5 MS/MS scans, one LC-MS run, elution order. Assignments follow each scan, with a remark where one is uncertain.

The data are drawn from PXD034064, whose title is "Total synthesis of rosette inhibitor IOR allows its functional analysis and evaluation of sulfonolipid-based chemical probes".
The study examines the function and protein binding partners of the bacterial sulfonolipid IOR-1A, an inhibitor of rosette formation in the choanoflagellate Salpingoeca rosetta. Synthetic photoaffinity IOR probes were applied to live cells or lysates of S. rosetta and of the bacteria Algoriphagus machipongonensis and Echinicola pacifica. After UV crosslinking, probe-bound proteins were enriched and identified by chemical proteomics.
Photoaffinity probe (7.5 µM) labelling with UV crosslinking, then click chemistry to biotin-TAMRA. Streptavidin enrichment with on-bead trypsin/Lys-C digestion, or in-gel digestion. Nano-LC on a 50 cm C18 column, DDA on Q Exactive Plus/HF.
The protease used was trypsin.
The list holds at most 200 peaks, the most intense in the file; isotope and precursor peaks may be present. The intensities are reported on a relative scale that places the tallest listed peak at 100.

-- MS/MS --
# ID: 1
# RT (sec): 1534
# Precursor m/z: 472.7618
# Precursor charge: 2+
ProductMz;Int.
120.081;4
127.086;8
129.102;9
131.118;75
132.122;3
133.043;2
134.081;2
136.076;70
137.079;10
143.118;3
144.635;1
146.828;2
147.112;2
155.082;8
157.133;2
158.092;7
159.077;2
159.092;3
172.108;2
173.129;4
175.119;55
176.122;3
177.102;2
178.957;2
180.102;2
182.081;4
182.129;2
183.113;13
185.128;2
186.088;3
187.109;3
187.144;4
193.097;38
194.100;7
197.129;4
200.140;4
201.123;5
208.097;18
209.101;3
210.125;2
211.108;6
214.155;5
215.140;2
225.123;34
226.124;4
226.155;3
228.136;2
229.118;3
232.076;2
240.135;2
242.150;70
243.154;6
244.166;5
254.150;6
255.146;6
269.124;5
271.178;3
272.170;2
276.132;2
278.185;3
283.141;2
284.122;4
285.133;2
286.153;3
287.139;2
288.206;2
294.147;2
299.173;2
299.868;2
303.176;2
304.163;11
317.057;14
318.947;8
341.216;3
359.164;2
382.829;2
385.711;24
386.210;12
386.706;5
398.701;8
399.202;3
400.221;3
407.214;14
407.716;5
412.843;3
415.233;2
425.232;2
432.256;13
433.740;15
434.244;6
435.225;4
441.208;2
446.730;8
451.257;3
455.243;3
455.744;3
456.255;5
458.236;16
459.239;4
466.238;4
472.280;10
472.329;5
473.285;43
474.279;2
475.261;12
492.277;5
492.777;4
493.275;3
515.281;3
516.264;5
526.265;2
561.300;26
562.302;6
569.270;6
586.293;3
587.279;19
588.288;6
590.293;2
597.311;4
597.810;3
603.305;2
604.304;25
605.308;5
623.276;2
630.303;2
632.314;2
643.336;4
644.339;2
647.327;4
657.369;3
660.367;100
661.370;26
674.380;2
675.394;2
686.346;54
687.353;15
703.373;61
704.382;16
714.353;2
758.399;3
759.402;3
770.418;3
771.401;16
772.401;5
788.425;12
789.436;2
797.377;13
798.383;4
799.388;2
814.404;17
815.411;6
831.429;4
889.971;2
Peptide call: LQVEK[Carbamyl]ER - 0.90
Calculated mass: 943.5087 Da | Backbone bonds with an ion: 6 of 6
Assignments:
* 158.09 = y1-NH3
* 175.12 = y1
* 176.12 = y1 13C
* 214.16 = a2
* 225.12 = b2-NH3
* 242.15 = b2
* 243.15 = b2 13C
* 286.15 = y2-H2O
* 287.14 = y2-NH3
* 294.15 = y4-NH3++
* 304.16 = y2
* 341.22 = b3
* 385.71 = b6++
* 386.21 = b6++ 13C
* 400.22 = internal-VEK[Carbamyl]
* 407.21 = y6-H2O++
* 407.72 = y6-H2O++ 13C
* 458.24 = y3-NH3
* 459.24 = y3-NH3 13C
* 475.26 = y3
* 586.29 = y4-H2O
* 587.28 = y4-NH3
* 588.29 = y4-NH3 13C
* 604.30 = y4
* 605.31 = y4 13C
* 686.35 = y5-NH3
* 687.35 = y5-NH3 13C
* 703.37 = y5
* 704.38 = y5 13C
* 814.40 = y6-NH3
* 815.41 = y6-NH3 13C
* 831.43 = y6

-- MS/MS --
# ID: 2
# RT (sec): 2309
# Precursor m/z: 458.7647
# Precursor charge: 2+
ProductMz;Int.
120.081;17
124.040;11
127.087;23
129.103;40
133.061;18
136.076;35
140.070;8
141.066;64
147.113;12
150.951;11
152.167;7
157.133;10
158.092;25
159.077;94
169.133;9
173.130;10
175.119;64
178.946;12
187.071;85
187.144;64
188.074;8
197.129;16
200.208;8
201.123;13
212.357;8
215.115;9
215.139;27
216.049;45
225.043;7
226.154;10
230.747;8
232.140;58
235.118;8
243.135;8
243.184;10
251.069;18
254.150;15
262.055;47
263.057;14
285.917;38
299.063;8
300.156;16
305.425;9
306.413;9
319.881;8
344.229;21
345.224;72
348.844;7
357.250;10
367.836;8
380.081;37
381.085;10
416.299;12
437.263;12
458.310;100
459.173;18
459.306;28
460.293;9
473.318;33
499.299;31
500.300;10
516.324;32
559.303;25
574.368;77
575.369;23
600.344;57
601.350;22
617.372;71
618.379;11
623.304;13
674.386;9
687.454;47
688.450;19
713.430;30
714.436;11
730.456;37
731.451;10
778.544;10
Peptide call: GELTK[Carbamyl]LGR - 0.90
Calculated mass: 915.5138 Da | Backbone bonds with an ion: 6 of 7
Assignments:
* 158.09 = y1-NH3
* 159.08 = a2
* 175.12 = y1
* 187.07 = b2
* 187.14 = internal-LT-CO
* 188.07 = b2 13C
* 197.13 = internal-LT-H2O
* 215.12 = y2-NH3
* 215.14 = internal-LT
* 232.14 = y2
* 243.14 = internal-EL
* 300.16 = b3
* 345.22 = y3
* 499.30 = y4-NH3
* 500.30 = y4-NH3 13C
* 516.32 = y4
* 600.34 = y5-NH3
* 601.35 = y5-NH3 13C
* 617.37 = y5
* 618.38 = y5 13C
* 713.43 = y6-NH3
* 714.44 = y6-NH3 13C
* 730.46 = y6

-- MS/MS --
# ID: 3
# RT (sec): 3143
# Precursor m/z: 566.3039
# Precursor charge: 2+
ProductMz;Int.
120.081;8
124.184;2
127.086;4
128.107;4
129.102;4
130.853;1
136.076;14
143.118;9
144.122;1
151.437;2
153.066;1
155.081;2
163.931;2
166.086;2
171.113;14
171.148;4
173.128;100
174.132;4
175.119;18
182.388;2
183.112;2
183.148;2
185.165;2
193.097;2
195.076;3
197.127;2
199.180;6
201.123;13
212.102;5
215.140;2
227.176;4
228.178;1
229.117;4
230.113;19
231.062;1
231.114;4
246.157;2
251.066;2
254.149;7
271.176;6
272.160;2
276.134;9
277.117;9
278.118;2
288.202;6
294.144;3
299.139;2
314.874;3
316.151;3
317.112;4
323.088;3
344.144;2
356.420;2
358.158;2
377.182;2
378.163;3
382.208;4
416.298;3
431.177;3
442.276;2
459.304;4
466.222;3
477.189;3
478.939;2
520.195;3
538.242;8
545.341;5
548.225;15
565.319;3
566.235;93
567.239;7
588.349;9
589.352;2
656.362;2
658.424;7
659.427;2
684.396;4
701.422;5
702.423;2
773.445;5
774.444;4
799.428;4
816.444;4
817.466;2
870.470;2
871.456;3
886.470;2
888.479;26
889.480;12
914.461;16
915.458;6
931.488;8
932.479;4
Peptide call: SIDDIEK[Carbamyl]IR - 0.90
Calculated mass: 1130.5932 Da | Backbone bonds with an ion: 7 of 8
Assignments:
* 173.13 = a2
* 174.13 = a2 13C
* 175.12 = y1
* 183.11 = b2-H2O
* 201.12 = b2
* 229.12 = internal-ID
* 231.06 = internal-DD
* 271.18 = y2-NH3
* 288.20 = y2
* 316.15 = b3
* 344.14 = internal-IDD
* 431.18 = b4
* 442.28 = y3-NH3
* 459.30 = y3
* 588.35 = y4
* 589.35 = y4 13C
* 799.43 = y6-NH3
* 914.46 = y7-NH3
* 915.46 = y7-NH3 13C
* 931.49 = y7

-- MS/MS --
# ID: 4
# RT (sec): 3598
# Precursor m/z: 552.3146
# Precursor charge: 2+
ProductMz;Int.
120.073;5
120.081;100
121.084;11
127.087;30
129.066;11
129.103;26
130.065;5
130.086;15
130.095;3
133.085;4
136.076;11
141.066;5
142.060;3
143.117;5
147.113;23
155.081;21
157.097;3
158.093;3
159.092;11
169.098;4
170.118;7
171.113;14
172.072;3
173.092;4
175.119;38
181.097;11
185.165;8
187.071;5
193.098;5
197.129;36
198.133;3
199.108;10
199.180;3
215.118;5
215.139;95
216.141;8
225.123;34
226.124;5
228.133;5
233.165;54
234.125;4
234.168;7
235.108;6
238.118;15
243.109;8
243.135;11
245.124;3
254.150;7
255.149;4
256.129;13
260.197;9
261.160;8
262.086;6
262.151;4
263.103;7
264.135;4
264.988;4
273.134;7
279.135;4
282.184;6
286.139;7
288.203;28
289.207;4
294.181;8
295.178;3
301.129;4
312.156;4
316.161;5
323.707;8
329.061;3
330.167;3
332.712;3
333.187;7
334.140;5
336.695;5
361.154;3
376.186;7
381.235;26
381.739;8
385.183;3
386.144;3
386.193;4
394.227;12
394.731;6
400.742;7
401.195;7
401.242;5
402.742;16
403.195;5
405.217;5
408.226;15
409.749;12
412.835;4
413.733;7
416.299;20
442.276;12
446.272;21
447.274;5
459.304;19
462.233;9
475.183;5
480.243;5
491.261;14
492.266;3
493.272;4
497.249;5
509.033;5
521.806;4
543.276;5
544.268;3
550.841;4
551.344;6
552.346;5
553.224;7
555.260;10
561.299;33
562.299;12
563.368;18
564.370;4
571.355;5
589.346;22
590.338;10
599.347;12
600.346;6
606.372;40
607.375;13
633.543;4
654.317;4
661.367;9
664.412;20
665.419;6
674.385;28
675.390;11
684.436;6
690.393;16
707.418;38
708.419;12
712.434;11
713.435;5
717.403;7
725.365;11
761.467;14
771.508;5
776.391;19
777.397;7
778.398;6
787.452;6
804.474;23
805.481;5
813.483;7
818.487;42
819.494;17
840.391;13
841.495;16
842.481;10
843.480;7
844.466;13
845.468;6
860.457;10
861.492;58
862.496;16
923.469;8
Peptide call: no confident match

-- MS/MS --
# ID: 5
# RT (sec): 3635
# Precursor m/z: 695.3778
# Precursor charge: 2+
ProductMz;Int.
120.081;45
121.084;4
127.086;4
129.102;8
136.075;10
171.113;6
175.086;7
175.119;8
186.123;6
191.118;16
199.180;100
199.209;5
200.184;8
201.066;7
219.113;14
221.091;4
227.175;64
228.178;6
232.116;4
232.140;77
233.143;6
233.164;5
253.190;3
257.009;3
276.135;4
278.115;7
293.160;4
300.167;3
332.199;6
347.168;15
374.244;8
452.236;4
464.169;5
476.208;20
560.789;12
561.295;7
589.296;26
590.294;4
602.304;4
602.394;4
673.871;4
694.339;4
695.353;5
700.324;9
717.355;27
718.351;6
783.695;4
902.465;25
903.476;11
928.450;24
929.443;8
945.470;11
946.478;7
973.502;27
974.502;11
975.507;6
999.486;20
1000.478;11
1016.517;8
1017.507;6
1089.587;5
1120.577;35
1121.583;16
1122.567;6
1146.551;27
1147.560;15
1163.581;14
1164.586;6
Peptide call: LIFAGK[Carbamyl]QLEDGR - 0.90
Calculated mass: 1388.7412 Da | Backbone bonds with an ion: 9 of 11
Assignments:
* 120.08 = immonium F
* 121.08 = immonium F 13C
* 175.12 = y1
* 191.12 = internal-FA-CO
* 199.18 = a2
* 200.18 = a2 13C
* 219.11 = internal-FA
* 227.18 = b2
* 228.18 = b2 13C
* 232.14 = y2
* 233.14 = y2 13C
* 276.14 = internal-FAG
* 300.17 = internal-K[Carbamyl]Q
* 332.20 = internal-IFA
* 347.17 = y3
* 374.24 = b3
* 476.21 = y4
* 589.30 = y5
* 590.29 = y5 13C
* 700.32 = y6-NH3
* 717.36 = y6
* 928.45 = y8-NH3
* 945.47 = y8
* 946.48 = y8 13C
* 999.49 = y9-NH3
* 1016.52 = y9
* 1146.55 = y10-NH3
* 1147.56 = y10-NH3 13C
* 1163.58 = y10
* 1164.59 = y10 13C